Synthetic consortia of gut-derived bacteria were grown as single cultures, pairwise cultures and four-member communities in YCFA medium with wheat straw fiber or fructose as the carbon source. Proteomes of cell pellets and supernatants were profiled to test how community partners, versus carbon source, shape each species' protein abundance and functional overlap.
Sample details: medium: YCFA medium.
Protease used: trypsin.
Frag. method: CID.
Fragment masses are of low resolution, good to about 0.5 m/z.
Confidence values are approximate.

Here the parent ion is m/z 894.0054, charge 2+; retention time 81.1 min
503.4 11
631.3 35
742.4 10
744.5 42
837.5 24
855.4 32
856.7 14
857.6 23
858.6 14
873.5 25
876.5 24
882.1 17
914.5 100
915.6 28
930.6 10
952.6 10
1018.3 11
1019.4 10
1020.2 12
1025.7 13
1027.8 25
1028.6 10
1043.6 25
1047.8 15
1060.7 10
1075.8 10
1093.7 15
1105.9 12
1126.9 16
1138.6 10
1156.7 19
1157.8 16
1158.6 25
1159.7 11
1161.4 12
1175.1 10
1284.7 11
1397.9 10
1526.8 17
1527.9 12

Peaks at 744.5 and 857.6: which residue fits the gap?
The gap amounts to 113.1; the matching residue is leucine or isoleucine (L/I) at residue mass 113.1.

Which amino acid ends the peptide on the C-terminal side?
Lysine [K].

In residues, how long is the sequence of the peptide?
17 residues in total.

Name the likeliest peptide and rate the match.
{"TTIVDVMLGLLQIEGGK": "99%"}

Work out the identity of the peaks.
503.4 y5; 631.3 y6; 742.4 b7-H2O; 744.5 y7; 855.4 b8-H2O; 857.6 y8; 858.6 y8 M+1; 873.5 b8; 914.5 y9; 915.6 y9 M+1; 930.6 b9; 1025.7 b10-H2O; 1027.8 y10; 1028.6 y10 M+1; 1043.6 b10; 1138.6 b11-H2O; 1156.7 b11; 1157.8 b11 M+1; 1158.6 y11; 1159.7 y11 M+1; 1284.7 b12; 1397.9 b13; 1526.8 b14; 1527.9 b14 M+1

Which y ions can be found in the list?
y5, y6, y7, y8, y9, y10 and y11.

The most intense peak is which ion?
The annotation at m/z 914.5 is y9, which stands for the last 9 residues (GLLQIEGGK), charge 1+.

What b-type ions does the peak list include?
b8, b9, b10, b11, b12, b13 and b14.